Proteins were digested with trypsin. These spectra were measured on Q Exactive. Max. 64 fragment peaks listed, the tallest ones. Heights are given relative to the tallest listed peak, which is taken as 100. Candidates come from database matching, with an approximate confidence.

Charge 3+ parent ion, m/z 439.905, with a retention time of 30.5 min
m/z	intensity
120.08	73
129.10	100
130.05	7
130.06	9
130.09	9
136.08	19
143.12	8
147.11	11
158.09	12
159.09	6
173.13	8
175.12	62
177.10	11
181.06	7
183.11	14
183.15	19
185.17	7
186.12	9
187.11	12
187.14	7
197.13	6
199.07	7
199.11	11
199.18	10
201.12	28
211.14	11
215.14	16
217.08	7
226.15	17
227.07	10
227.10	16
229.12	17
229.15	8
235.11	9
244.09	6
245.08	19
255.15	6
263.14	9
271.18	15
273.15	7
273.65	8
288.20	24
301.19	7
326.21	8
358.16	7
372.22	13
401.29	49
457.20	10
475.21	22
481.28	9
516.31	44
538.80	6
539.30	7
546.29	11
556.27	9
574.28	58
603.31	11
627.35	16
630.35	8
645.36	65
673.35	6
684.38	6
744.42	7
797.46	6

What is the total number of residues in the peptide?
Length: 12 residues.

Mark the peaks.
175.12 y1
288.20 y2
401.29 y3
516.31 y4
645.36 y5
744.42 y6
273.15 b3
475.21 b5
574.28 b6
673.35 b7
158.09 y1-NH3
271.18 y2-NH3
627.35 y5-H2O
255.15 b3-H2O
457.20 b5-H2O
556.27 b6-H2O
546.29 a6
358.16 internal EDL

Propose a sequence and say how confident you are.
SGKSDVVEDLLR
Match confidence: 99%